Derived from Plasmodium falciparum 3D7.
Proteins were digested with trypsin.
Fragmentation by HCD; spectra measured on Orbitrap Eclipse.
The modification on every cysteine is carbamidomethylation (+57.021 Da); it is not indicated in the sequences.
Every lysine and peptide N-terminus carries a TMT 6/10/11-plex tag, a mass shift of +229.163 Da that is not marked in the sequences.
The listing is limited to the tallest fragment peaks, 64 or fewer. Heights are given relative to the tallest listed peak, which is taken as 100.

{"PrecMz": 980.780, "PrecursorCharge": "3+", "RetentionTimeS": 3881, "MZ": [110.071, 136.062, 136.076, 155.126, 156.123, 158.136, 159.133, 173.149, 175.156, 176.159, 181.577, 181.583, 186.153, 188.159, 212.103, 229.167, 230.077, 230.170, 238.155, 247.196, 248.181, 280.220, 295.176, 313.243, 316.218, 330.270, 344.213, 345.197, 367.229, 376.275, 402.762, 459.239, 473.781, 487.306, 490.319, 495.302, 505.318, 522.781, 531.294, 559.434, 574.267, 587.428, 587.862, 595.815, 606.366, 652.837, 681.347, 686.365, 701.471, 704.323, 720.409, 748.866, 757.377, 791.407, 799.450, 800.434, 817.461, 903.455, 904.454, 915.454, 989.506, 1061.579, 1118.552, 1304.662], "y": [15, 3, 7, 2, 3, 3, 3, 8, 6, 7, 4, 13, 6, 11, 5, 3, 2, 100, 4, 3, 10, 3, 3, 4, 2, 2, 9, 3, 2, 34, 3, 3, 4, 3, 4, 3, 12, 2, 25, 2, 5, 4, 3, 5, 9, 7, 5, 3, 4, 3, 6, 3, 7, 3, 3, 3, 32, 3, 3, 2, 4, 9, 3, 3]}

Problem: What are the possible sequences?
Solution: KNMNDENGS(+79.97)T(+79.97)IEGDPNTEK, secure, 99%

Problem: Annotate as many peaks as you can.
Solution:
* 230.170 = tag ion
* 295.176 = y3-NH3 2+
* 376.275 = y1
* 473.781 = b4 2+
* 487.306 = y2-H2O
* 505.318 = y2
* 522.781 = b5-NH3 2+
* 531.294 = b5 2+
* 559.434 = a1
* 587.428 = b1
* 595.815 = b6 2+
* 606.366 = y3
* 652.837 = b7 2+
* 681.347 = b8 2+
* 701.471 = b2
* 720.409 = y4
* 799.450 = y5-H2O
* 800.434 = y5-NH3
* 817.461 = y5
* 915.454 = y6-NH3
* 989.506 = y7
* 1061.579 = b5
* 1118.552 = y8
* 1304.662 = b7

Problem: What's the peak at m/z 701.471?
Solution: Assignment for m/z 701.471: b2, i.e. the first 2 residues (KN), charge 1+.

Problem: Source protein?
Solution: Uncharacterized protein (PF3D7_0807600, C0H4S8), residues 2 to 20.

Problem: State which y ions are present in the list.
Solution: y1, y2, y3, y4, y5, y7 and y8.